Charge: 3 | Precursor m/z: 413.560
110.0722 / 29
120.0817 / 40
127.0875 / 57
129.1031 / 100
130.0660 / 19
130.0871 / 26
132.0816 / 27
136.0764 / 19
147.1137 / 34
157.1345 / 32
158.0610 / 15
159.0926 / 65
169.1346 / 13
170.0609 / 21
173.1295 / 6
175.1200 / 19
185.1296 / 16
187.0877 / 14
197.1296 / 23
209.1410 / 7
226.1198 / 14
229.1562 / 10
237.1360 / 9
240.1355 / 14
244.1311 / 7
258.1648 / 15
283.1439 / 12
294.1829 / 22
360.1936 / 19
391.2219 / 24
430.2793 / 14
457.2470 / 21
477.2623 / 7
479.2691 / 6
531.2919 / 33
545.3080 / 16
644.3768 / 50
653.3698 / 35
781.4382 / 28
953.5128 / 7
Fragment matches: 147.1137 y1+ +K, 294.1829 y2+ +F, 457.2470 y3+ +Y, 653.3698 y5+ +PV, 953.5128 y8+ +GDK, 477.2623 y8++, 129.1031 y1-H2O+, 130.0871 y1-NH3+, 258.1648 a2+, 360.1936 int(PVY), 120.0817 imm. F, 136.0764 imm. Y, 159.0926 imm. W
Interpretation: VWGDKPVYFK
Estimated probability: 98%
Close rivals: nothing close
Explained intensity: 44% | Backbone bonds with an ion: 5 of 9 | Taxon: Candida albicans | Observed mass: 1237.658 Da
Likely interfering peptide: VGSLVHVDAALR, charge 3, m/z 412.91; its peaks: 175.1200 y1+, 244.1311 b3+, 430.2793 y4+, 545.3080 y5+, 644.3768 y6+, 781.4382 y7+

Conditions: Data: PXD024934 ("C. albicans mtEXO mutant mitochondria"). Taxonomy: Candida albicans. Conditions of this sample: material: isolated mitochondria; extract: FASP trypsin digest. The protease used was trypsin. Precursors were fragmented using HCD; instrument: LTQ Orbitrap Elite.